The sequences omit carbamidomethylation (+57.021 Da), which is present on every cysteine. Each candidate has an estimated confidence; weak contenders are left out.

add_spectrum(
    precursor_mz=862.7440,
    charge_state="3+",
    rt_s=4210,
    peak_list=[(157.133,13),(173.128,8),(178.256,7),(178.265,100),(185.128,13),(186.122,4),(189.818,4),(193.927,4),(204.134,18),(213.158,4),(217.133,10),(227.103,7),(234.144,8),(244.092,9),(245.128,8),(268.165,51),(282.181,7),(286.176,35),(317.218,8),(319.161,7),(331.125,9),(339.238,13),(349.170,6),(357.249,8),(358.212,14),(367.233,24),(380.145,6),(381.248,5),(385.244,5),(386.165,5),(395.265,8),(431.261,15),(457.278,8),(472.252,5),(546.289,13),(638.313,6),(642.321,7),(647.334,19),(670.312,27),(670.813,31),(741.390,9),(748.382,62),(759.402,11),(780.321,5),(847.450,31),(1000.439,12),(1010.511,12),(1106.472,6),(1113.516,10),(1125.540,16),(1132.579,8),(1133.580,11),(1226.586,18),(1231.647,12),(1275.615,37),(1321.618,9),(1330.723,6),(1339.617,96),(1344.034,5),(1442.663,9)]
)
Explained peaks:
y2: 204.134
y3: 317.218
y4: 431.261
y5: 546.289
y6: 647.334
y7: 748.382
y8: 847.450
y9: 1010.511
y10: 1125.540
y11: 1226.586
y13: 1442.663
b7: 759.402
y2-H2O: 186.122
b6-H2O: 642.321
b7-H2O: 741.390
int(QDS): 331.125
int(PFL): 358.212
int(TDY): 380.145
int(AAQD): 386.165
int(PFLV): 457.278
int(NPFL): 472.252
First choice: TSNPFLVAAQDSETDYVTTDNLGK
Assignment confidence: 0.99
Error: -1.2 ppm
Protein: Reticulon (RTN4, A0A096N0R3)
Location: 516-539
Likely interfering peptide: ALTVPELTQQM(+15.99)FDSK/2 at m/z 862.43, with b2 185.128, y2 234.144, b3 286.176, y3 349.170, b4 385.244, y8 1000.439, y9 1113.516, y11 1339.617

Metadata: Digestion: trypsin. Spectra were acquired by HCD fragmentation; the instrument was Orbitrap Fusion Lumos.